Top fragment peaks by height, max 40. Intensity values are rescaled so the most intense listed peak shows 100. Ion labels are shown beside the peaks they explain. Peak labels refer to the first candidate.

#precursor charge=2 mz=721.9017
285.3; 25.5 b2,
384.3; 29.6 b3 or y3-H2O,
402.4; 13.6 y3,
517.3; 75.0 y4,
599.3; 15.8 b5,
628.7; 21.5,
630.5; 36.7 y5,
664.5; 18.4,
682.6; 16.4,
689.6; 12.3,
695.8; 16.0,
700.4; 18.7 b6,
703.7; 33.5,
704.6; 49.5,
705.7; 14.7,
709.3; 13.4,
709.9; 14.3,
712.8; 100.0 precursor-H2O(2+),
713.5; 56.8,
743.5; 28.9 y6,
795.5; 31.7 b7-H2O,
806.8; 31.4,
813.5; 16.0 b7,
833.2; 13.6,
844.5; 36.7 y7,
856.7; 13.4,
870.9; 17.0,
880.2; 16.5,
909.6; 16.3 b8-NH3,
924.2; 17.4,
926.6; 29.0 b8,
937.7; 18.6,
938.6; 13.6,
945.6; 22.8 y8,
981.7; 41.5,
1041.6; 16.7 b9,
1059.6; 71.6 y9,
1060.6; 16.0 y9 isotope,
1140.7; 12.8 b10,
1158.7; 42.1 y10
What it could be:
1) (+57.02)-LNVNTTLIDVQR (confidence 65%)
2) other (confidence 35%)
Measured neutral mass: 1441.789 Da

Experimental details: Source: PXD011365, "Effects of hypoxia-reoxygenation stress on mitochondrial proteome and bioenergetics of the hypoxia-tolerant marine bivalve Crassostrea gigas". Sample source (organism): Magallana gigas. Sample conditions: material: gill mitochondria; extract: phosphoprotein-enriched mitochondrial proteins. Digestion was done with trypsin. Fragmentation by CID. Fragments were measured at unit resolution, so match them within 0.5 m/z.